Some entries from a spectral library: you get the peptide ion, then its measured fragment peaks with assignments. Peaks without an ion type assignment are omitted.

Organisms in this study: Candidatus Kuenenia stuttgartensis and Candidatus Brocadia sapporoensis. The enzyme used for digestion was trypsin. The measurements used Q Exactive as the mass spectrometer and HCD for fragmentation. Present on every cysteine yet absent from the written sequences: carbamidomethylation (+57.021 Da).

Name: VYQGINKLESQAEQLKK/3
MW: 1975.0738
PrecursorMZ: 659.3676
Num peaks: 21
136.076 100 imm Y
147.113 8 y1
235.145 60 a2
242.187 7 internal-KL
243.147 9 internal-NK
263.140 14 b2
275.209 13 y2
292.130 11 internal-YQ
329.147 6 internal-QAE
349.153 4 internal-YQG
388.294 5 y3
516.354 6 y4
645.397 5 y5
651.380 4 y11²⁺
708.398 5 y12²⁺
793.453 14 y14²⁺
848.478 6 y15-H2O²⁺
848.971 15 y15-NH3²⁺
931.523 15 y8
1060.564 15 y9
1173.650 15 y10
Estimated confidence: high

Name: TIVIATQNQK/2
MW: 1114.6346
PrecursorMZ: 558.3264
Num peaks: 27
84.045 4 imm Q-NH3
84.082 10 imm K-NH3
86.097 26 imm L/I
87.056 3 imm N
101.072 11 imm Q
129.103 26 y1-H2O
147.113 3 y1
173.093 3 internal-AT
185.166 18 internal-IV-CO
187.145 100 a2
197.129 3 b2-H2O
213.160 7 internal-IV
215.140 61 b2
230.114 3 internal-TQ
243.110 5 internal-QN
258.145 4 y2-NH3
275.172 3 y2
314.209 13 b3
372.189 4 y3-NH3
389.216 11 y3
500.248 4 y4-NH3
517.274 3 y4
618.323 9 y5
671.351 3 y6-H2O
689.360 20 y6
802.446 11 y7
901.515 10 y8
Estimated confidence: high

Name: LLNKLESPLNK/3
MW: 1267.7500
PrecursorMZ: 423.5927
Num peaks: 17
102.056 7 imm E
129.103 100 y1-H2O
130.087 14 y1-NH3
147.113 21 y1
199.181 49 a2
227.176 9 b2
243.147 19 y2-H2O
244.129 10 y2-NH3
261.157 30 y2
325.189 8 internal-PLN
356.232 10 y3-H2O
464.780 7 y8²⁺
471.295 28 y4
558.327 18 y5
669.356 7 y6-H2O
687.370 16 y6
800.454 22 y7
Estimated confidence: high

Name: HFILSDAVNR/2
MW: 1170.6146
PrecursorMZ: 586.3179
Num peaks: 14
86.097 50 imm L/I
110.072 100 imm H
120.081 22 imm F
173.129 41 internal-LS-CO
175.120 21 y1
201.124 15 internal-LS
257.140 41 a2
285.135 48 b2
380.209 19 b3-H2O
459.269 23 y4
661.329 9 y6
774.413 19 y7
887.497 31 y8
1034.567 17 y9
Estimated confidence: high